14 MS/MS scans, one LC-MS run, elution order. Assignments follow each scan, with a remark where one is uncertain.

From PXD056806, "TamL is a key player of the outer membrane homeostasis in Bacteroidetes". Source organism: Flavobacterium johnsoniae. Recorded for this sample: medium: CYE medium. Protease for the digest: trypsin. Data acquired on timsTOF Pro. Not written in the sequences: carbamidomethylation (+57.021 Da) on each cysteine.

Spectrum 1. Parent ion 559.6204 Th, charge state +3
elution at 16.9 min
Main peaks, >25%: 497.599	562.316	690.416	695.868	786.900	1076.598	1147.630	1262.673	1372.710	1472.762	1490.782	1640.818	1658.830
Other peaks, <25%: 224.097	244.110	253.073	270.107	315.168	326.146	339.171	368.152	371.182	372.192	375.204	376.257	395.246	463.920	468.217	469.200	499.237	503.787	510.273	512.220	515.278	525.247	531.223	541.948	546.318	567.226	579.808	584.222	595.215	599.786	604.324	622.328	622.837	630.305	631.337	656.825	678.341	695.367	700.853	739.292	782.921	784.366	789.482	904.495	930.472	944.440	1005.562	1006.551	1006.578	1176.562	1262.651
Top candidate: DATQNAATDVKDATKK
Conf.: 0.99
Formula: C68H117N21O28
Mass error: +1.0 ppm
Intensity explained: 51%
Precursor neutral mass: 1675.839 Da
Fragment ions: 1147.630 y11 | 1490.782 y14 | 1076.598 y10 | 1372.710 y13-17 | 1472.762 y14-18 | 497.599 y14(3+) | 690.416 y6 | 562.316 y5 | 622.328 y12-18(2+) | 622.837 y12-17(2+) | 631.337 y12(2+) | 270.107 b3-18 | 695.367 y13(2+) | 395.246 y7(2+) | 584.222 b6-17 | 789.482 y7 | 904.495 y8 | 315.168 KDA internal | 1005.562 y9 | 376.257 y3

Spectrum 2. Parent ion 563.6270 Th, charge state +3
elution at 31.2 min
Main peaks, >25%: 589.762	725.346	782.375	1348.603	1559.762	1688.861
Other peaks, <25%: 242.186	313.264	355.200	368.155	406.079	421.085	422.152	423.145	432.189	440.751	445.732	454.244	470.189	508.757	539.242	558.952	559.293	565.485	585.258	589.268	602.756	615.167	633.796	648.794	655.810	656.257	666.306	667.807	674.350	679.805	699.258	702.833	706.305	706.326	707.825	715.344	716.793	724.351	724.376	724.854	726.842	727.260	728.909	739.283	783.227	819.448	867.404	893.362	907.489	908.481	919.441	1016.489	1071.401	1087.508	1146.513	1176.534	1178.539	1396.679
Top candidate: KIVTACPHCFNTLK
Conf.: 0.99
Formula: C74H121N21O20S2
Mass error: +3.2 ppm
Intensity explained: 49%
Precursor neutral mass: 1687.859 Da
Fragment ions: 1688.861 parent | 1348.603 y11 | 782.375 y6 | 1016.489 y8 | 919.441 y7 | 508.757 y8(2+) | 242.186 b2 | 445.732 b8-17(2+) | 724.854 y12(2+) isotope | 706.326 b12-18(2+) | 666.306 y11-17(2+) | 454.244 b8(2+) | 655.810 b11-18(2+) | 715.344 b12(2+) | 432.189 VTAC internal | 724.351 y12(2+) | 656.257 PHCFN internal | 313.264 a3 | 1176.534 y9 | 422.152 CFN internal | 907.489 b8

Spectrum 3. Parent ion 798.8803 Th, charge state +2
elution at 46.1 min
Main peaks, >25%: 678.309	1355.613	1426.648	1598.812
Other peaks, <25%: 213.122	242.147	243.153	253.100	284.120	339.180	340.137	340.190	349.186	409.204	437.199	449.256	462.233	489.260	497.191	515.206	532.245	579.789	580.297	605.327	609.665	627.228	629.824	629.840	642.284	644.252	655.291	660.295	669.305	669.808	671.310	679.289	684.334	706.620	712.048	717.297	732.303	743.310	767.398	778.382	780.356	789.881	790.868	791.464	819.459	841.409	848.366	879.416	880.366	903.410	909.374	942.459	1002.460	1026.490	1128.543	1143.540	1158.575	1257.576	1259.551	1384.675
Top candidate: GIAPDSNTETYVAMK
Conf.: 0.90
Formula: C68H109N17O25S
Mass error: -2.6 ppm
Intensity explained: 52%
Precursor neutral mass: 1595.746 Da
Fragment ions: 1355.613 y12 | 678.309 y12(2+) | 1426.648 y13 | 669.808 y12-18(2+) isotope | 669.305 y12-18(2+) | 349.186 y3 | 242.147 b3 | 942.459 y8 | 841.409 y7 | 1143.540 y10 | 789.881 parent-18(2+) | 515.206 PDSNT internal | 644.252 PDSNTE internal

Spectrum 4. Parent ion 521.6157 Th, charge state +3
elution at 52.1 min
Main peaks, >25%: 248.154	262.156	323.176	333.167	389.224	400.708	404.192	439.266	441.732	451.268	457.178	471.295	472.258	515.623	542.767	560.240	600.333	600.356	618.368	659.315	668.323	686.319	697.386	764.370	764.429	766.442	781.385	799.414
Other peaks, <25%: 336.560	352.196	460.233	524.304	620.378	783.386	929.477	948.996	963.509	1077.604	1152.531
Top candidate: KGHYAELFQQITK
Conf.: 0.90
Formula: C72H111N19O20
Mass error: -0.0 ppm
Intensity explained: 37%
Precursor neutral mass: 1561.825 Da
Fragment ions: 600.333 y5-17 | 781.385 b7-18 | 799.414 b7 | 439.266 y7(2+) | 471.295 y4-18 | 764.429 y6 | 668.323 b6-18 | 323.176 b3 | 686.319 b6 | 404.192 FQQ internal | 1077.604 y9

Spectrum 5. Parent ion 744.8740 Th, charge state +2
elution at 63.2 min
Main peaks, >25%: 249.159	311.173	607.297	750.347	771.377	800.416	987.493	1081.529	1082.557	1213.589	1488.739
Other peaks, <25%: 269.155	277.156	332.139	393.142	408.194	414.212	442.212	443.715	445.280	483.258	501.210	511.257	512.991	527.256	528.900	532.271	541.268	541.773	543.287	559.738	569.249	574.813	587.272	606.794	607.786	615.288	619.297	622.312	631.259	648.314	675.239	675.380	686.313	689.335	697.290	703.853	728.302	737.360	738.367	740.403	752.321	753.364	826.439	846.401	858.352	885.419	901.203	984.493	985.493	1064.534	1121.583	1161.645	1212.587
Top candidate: YIMPVNPFENHK
Conf.: 0.99
Formula: C69H101N17O18S
Mass error: +6.9 ppm
Intensity explained: 29%
Precursor neutral mass: 1487.733 Da
Fragment ions: 1081.529 y9 | 771.377 y6 | 311.173 PVN internal | 249.159 a2 | 541.773 y9(2+) isotope | 541.268 y9(2+) | 442.212 MPVN internal | 606.794 y10(2+) | 1212.587 y10 | 885.419 y7 | 985.493 y8 isotope | 1064.534 y9-17 | 532.271 y9-18(2+) | 408.194 b3 | 984.493 y8 | 527.256 y4 | 277.156 b2 | 753.364 y6-18

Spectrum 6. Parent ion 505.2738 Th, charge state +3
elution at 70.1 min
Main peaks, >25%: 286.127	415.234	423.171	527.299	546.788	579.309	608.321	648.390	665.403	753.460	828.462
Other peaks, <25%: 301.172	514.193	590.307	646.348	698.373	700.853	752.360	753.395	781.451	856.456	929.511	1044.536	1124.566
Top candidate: IWGIDTYGSVFKK
Conf.: 0.99
Formula: C73H108N16O19
Mass error: +1.3 ppm
Intensity explained: 33%
Precursor neutral mass: 1512.800 Da
Fragment ions: 828.462 y7 | 665.403 y6 | 579.309 y10(2+) | 700.853 y12(2+) | 929.511 y8 | 1044.536 y9

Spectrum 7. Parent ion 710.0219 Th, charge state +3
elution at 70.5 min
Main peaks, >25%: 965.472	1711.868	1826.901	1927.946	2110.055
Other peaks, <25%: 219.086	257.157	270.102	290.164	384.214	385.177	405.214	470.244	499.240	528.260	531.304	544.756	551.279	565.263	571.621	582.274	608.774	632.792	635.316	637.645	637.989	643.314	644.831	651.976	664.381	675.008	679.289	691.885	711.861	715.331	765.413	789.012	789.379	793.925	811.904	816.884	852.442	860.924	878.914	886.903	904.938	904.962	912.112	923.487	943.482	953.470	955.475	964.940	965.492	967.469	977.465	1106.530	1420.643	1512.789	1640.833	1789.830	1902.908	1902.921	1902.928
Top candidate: SLTDAEEGRFVASTIFEQK
Conf.: 0.99
Formula: C93H146N24O33
Mass error: -2.1 ppm
Intensity explained: 47%
Precursor neutral mass: 2127.044 Da
Fragment ions: 1927.946 y17 | 1826.901 y16 | 1711.868 y15 | 852.442 y7 | 1640.833 y14 | 551.279 y4 | 923.487 y8 | 765.413 y6 | 691.885 y12(2+) | 955.475 y17-18(2+) | 789.379 b15(2+) | 544.756 b10-18(2+) | 405.214 FVAS internal | 1106.530 b10 | 904.938 y16-18(2+) | 811.904 y14-18(2+)

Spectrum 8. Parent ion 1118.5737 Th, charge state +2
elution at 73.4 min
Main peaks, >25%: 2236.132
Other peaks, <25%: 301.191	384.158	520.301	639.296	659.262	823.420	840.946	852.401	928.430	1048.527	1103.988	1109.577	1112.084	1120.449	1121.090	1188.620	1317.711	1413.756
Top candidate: CHILDALPQPGGQLSELYPK
Conf.: 0.60
Runners-up: anything else, 0.40
Precursor neutral mass: 2235.133 Da
Fragment ions: 823.420 b7 | 639.296 b5 | 1188.620 y11 | 1109.577 parent-18(2+) | 1048.527 b9 | 1413.756 y13

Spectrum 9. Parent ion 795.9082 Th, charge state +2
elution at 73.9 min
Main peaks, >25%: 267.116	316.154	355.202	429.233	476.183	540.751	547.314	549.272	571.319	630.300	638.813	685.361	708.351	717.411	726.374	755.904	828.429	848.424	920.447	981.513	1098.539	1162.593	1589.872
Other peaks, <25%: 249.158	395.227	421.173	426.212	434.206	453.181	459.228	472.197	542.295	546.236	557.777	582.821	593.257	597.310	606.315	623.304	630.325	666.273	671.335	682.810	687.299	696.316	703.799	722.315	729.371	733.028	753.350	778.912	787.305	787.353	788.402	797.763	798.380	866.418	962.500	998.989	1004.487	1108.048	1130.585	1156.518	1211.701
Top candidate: SDLLSNIYNPADLR
Conf.: 0.90
Formula: C69H111N19O24
Mass error: -1.9 ppm
Intensity explained: 22%
Precursor neutral mass: 1589.802 Da
Fragment ions: 1162.593 y10 | 685.361 y6 | 848.424 y7 | 429.233 b4 | 571.319 y5

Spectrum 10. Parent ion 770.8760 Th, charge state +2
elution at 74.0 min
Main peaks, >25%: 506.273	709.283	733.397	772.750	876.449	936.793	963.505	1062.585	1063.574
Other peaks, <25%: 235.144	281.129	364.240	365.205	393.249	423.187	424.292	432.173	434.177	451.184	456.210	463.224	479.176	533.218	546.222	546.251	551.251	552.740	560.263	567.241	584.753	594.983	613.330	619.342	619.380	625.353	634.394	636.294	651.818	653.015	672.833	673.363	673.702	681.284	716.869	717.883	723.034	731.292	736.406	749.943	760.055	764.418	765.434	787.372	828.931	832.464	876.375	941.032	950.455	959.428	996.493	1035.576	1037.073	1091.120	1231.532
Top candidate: ADEYVMVNIPSFR
Conf.: 0.99
Formula: C69H105N17O21S
Mass error: -1.1 ppm
Intensity explained: 27%
Precursor neutral mass: 1539.737 Da
Fragment ions: 506.273 y4 | 963.505 y8 | 733.397 y6 | 709.283 b6 | 832.464 y7 | 681.284 a6 | 451.184 a4 | 479.176 b4

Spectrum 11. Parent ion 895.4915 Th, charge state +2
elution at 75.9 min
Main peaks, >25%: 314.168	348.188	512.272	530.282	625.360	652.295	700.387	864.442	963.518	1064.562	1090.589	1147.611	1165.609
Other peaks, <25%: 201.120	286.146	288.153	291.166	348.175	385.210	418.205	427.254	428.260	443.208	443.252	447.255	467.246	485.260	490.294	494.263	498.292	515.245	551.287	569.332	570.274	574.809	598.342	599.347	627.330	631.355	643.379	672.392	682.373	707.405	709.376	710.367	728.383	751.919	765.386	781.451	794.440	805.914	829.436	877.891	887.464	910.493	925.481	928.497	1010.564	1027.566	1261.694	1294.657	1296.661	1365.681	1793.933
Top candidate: SLSLELGPQASFLVSNK
Conf.: 0.99
Formula: C80H132N20O26
Mass error: +3.5 ppm
Intensity explained: 44%
Precursor neutral mass: 1788.968 Da
Fragment ions: 1090.589 y10 | 1147.611 y11 | 348.188 y3 | 512.272 b5-18 | 530.282 b5 | 700.387 b7 | 625.360 b6-18 | 682.373 b7-18 | 447.255 y4 | 794.440 y7 | 443.252 LSLE internal | 751.919 y14(2+) | 288.153 b3 | 672.392 a7 | 707.405 y6
Likely interfering peptide: IAELAETTVVIETMSGK/2 at m/z 896.48, with 291.166 y3 | 427.254 b4 | 498.292 b5 | 627.330 b6 | 652.295 y6 | 728.383 b7 | 765.386 y7 | 928.497 b9 | 963.518 y9 | 1027.566 b10 | 1064.562 y10 | 1165.609 y11 | 1294.657 y12

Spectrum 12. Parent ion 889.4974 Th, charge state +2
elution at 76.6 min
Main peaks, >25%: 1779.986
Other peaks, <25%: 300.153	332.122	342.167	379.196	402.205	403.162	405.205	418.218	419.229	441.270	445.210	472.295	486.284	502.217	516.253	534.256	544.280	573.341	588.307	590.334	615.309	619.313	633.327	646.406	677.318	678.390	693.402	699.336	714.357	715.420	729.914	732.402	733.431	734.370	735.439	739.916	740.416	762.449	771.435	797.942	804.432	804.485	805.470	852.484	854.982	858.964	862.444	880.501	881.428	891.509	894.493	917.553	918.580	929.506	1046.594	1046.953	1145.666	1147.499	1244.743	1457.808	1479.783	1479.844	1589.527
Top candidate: ALDFSVVELASRPVFK
Conf.: 0.99
Formula: C83H132N20O23
Mass error: +1.6 ppm
Intensity explained: 36%
Precursor neutral mass: 1776.980 Da
Fragment ions: 1145.666 y10 | 733.431 y6 | 1046.594 y9 | 300.153 b3 | 615.309 b6-18 | 917.553 y8 | 633.327 b6 | 441.270 VVEL internal | 472.295 y4-18 | 646.406 y5 | 739.916 y13(2+) | 880.501 parent-18(2+) | 534.256 b5 | 516.253 b5-18 | 573.341 y10(2+) | 732.402 b7 | 804.485 y7 | 1244.743 y11 | 715.420 y6-18

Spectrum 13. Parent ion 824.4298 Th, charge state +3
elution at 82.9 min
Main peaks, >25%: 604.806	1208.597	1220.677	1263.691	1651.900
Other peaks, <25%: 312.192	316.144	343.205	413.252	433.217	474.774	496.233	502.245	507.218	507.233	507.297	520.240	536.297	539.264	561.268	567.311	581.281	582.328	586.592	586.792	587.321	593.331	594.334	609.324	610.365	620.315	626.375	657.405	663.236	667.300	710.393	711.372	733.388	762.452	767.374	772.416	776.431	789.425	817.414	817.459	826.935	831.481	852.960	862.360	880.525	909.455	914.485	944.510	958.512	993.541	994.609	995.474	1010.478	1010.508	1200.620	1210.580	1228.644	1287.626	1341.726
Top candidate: DIIGHILSVTDVPTTAAFLDNMK
Conf.: 0.90
Formula: C110H179N27O35S
Mass error: -4.1 ppm
Intensity explained: 33%
Precursor neutral mass: 2470.268 Da
Fragment ions: 1263.691 b12 | 604.806 y11(2+) | 1208.597 y11 | 507.218 y4 | 767.374 y6 | 762.452 b7 | 852.960 b17(2+) | 474.774 b9(2+) | 620.315 y5 | 909.455 y8 | 817.459 b16(2+) | 1010.508 y9 | 831.481 b8-18

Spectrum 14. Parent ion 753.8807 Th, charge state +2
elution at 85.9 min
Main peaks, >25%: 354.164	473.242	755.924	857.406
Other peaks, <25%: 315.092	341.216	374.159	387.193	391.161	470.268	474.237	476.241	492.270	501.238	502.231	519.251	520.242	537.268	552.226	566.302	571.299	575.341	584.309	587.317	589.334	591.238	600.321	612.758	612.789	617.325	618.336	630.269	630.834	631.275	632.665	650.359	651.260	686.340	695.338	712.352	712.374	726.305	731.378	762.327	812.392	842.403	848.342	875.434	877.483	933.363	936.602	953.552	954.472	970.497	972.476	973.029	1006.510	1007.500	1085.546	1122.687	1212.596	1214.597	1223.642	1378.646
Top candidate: [-17.0265]-QELFENIINQYI
Conf.: 0.99
Formula: C70H103N15O22
Mass error: +4.4 ppm
Intensity explained: 37%
Precursor neutral mass: 1505.747 Da
Fragment ions: 857.406 b7 | 354.164 b3 | 473.242 a4 | 391.161 FEN internal | 537.268 y4 | 520.242 y4-17 | 501.238 b4 | 630.269 b5 | 726.305 b6-18 | 519.251 ELFE internal | 877.483 y7 | 970.497 b8 | 1006.510 y8 | 650.359 y5 | 1212.596 b10